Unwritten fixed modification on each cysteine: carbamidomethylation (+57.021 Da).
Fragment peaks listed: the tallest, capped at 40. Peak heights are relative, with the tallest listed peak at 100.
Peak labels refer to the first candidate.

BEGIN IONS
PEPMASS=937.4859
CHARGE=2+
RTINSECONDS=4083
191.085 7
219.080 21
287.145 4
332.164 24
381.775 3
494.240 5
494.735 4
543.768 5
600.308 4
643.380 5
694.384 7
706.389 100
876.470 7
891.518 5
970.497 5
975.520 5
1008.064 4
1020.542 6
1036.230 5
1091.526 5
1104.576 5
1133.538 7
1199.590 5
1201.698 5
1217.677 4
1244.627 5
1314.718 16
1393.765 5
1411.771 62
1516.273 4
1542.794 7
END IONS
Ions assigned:
ion	m/z
y8	876.470
y10	1104.576
y12	1314.718
y13	1411.771
y13++	706.389
b2	219.080
b3	332.164
y13-H2O	1393.765
a2	191.085
Peptide: SMLMPPIEVLLEETGSK
Match probability: 0.99
Next best: -
Formula: C82H140N18O27S2; Monoisotopic mass: 1872.9577 Da; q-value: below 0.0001; Protein: DNA-directed RNA polymerase subunit omega (rpoZ, A0A0D8FST9); Position in protein: 6-22; Neutral mass: 1872.957 Da; Residues whose order the peaks leave open: S1-M2, P6-I7, E8-V9, L10-K17

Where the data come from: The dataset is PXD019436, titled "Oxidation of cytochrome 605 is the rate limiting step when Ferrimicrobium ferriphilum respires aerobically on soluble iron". Source organism: Ferrimicrobium acidiphilum DSM 19497. Conditions of this sample: strain: DSM 19497; material: cells. Digestion protease: trypsin. Instrument = Orbitrap Fusion; fragmentation = HCD.